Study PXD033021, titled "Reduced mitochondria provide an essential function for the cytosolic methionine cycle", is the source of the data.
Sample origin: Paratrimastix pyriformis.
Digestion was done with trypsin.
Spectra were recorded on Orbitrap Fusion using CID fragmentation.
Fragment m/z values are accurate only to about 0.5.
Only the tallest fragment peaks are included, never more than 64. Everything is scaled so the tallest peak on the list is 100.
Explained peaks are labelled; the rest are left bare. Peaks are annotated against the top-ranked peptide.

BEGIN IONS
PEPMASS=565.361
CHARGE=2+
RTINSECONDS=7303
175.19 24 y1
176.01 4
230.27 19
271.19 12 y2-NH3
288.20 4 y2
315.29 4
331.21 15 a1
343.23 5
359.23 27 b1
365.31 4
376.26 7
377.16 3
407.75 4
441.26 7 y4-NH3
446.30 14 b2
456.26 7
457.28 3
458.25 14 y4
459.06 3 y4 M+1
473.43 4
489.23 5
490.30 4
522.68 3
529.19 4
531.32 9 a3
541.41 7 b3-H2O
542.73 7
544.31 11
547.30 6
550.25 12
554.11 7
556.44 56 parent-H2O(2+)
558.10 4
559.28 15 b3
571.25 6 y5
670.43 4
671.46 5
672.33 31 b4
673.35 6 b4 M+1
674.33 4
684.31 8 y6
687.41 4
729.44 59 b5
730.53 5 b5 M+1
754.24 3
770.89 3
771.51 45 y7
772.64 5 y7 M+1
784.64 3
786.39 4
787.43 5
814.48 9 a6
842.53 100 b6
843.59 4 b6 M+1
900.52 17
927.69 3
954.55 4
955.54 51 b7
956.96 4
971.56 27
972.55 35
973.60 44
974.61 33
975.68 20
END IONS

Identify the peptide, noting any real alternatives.
(tmt)-ESLLGLLR
Conf.: confident, 99%
Next best: none in contention

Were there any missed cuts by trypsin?
Missed sites: 0.

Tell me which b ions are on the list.
b1, b2, b3, b4, b5, b6 and b7.